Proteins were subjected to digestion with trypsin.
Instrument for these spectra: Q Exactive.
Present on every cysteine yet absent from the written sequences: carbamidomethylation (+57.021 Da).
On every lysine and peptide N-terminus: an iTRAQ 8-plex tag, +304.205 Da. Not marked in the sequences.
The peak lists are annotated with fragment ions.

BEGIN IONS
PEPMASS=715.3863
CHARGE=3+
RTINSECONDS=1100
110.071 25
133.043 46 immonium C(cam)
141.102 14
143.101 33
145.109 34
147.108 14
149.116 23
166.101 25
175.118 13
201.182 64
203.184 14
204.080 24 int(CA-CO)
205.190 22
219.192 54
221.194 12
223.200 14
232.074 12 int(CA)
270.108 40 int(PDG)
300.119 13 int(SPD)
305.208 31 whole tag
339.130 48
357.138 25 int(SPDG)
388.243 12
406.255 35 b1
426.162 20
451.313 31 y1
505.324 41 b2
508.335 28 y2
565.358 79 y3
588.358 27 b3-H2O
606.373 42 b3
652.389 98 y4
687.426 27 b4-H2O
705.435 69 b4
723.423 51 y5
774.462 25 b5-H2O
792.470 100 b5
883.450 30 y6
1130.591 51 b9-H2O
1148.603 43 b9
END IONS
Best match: TVTVSPDGSLCASGGK
ID confidence: confident, 99%
Modified residues: only the fixed ones; Intensity explained: 69%; Bond coverage: 12 of 15; Neutral mass: 2143.137 Da; Peptide ends: one end was not made by the enzyme